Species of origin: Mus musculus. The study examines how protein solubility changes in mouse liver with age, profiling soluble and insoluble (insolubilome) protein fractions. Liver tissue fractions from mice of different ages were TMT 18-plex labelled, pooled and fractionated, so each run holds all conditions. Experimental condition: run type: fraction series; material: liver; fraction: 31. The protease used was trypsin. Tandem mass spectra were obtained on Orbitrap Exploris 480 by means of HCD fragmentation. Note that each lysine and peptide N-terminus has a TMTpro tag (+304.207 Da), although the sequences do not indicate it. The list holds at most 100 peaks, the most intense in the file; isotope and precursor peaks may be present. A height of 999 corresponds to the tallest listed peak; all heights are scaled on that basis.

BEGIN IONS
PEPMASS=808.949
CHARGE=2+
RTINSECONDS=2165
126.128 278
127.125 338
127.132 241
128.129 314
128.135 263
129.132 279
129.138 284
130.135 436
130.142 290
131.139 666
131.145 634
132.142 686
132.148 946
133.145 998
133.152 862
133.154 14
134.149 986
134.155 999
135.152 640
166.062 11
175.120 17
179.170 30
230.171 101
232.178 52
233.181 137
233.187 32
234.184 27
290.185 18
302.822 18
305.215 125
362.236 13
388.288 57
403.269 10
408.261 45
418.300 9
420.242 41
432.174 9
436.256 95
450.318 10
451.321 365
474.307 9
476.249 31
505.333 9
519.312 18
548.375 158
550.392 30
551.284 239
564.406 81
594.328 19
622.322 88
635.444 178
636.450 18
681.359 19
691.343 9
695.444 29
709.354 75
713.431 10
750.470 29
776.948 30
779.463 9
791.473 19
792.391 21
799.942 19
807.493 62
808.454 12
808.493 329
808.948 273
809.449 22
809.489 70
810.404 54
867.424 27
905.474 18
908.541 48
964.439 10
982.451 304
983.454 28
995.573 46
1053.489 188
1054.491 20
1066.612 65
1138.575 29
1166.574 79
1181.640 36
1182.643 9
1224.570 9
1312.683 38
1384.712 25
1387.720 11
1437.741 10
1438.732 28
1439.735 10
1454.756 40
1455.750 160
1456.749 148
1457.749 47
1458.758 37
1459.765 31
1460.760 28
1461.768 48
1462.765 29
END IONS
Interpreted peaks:
* 126.13 = reporter
* 127.13 = reporter
* 127.13 = reporter
* 128.13 = reporter
* 128.14 = reporter
* 129.13 = reporter
* 129.14 = reporter
* 130.14 = reporter
* 130.14 = reporter
* 131.14 = reporter
* 131.15 = reporter
* 132.14 = reporter
* 132.15 = reporter
* 133.15 = reporter
* 133.15 = reporter
* 133.15 = reporter
* 134.15 = reporter
* 134.16 = reporter
* 135.15 = reporter
* 305.22 = intact tag
* 408.26 = a1
* 436.26 = b1
* 451.32 = y1
* 551.28 = b2
* 564.41 = y2
* 594.33 = a3
* 622.32 = b3
* 635.44 = y3
* 636.45 = y3 13C
* 681.36 = a4
* 691.34 = b4-H2O
* 709.35 = b4
* 750.47 = y4
* 792.39 = b5-H2O
* 799.94 = prec-H2O^2
* 808.95 = prec^2
* 809.45 = prec^2 13C
* 867.42 = b6
* 908.54 = y6
* 964.44 = b7-H2O
* 982.45 = b7
* 983.45 = b7 13C
* 995.57 = y7
* 1053.49 = b8
* 1054.49 = b8 13C
* 1066.61 = y8
* 1138.58 = a9
* 1166.57 = b9
* 1181.64 = y9
* 1182.64 = y9 13C
Match: MDASTGDAIK, probability 99%
PTMs: only the fixed ones | Elemental formula: C56[13C]14H119N13[15N]4O23S | Monoisotopic mass: 1615.8737 Da | Share of listed intensity explained: 85% | Protein match: Fermitin family homolog 2 (Fermt2, Q8CIB5) | Protein positions: 596-605 | Precursor neutral mass: 1615.883 Da | Residues whose order the peaks leave open: T5-G6